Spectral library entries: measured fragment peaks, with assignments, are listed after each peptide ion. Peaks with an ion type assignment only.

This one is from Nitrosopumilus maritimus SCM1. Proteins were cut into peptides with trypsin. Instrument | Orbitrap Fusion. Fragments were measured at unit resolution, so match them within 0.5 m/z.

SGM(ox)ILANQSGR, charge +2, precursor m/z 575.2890
157.1	5	y1-H2O
175.1	8	y1
232.2	5	y2
274.1	6	b3-H2O
292.2	55	b3
319.2	9	y3
377.2	13	a4
405.2	23	b4
406.2	6	b4 isotope
447.2	9	y4
518.3	7	b5
543.4	17	y5-H2O
561.3	37	y5
562.4	11	y5 isotope
615.4	5	y6-NH3
632.4	94	y6
633.4	28	y6 isotope
745.4	100	y7
746.4	40	y7 isotope
858.5	46	y8
859.6	24	y8 isotope
988.5	5	y9-NH3
Estimated probability: 99%